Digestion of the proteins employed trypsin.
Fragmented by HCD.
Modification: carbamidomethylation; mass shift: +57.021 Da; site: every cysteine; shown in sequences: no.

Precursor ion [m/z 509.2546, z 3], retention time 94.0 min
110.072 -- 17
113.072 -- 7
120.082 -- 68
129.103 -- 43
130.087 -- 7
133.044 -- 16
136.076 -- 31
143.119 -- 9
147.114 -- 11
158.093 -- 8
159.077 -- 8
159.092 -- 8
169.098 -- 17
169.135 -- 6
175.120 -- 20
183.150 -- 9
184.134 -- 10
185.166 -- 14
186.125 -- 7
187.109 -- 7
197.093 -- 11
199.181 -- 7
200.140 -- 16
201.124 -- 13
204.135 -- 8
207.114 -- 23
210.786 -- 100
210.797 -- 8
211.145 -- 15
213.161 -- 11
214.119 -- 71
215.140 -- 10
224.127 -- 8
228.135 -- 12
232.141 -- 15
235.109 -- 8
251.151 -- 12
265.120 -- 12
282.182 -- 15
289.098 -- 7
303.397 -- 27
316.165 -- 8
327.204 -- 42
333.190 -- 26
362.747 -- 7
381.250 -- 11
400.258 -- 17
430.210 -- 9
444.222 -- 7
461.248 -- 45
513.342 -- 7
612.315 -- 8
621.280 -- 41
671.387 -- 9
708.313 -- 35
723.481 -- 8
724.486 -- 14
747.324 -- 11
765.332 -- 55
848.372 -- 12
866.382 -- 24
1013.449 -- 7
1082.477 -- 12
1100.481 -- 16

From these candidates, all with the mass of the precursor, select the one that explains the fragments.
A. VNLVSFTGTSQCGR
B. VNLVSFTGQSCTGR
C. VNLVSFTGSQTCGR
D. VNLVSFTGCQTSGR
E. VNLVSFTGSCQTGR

E.

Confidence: confident
Annotated peaks:
175.120 → y1 +R
232.141 → y2 +G
333.190 → y3 +T
461.248 → y4 +Q
621.280 → y5 +C
708.313 → y6 +S
765.332 → y7 +G
866.382 → y8 +T
1013.449 → y9 +F
1100.481 → y10 +S
214.119 → b2 +VN
327.204 → b3 +L
158.093 → y1-NH3
316.165 → y3-NH3
444.222 → y4-NH3
747.324 → y7-H2O
848.372 → y8-H2O
1082.477 → y10-H2O
197.093 → b2-NH3
186.125 → a2
159.077 → int(TG)
169.098 → int(VS-H2O)
185.166 → int(LV-CO)
187.109 → int(VS)
200.140 → int(NL-CO)
207.114 → int(SF-CO)
213.161 → int(LV)
228.135 → int(NL)
235.109 → int(SF)
289.098 → int(CQ)
120.082 → immonium F
133.044 → immonium C(cam)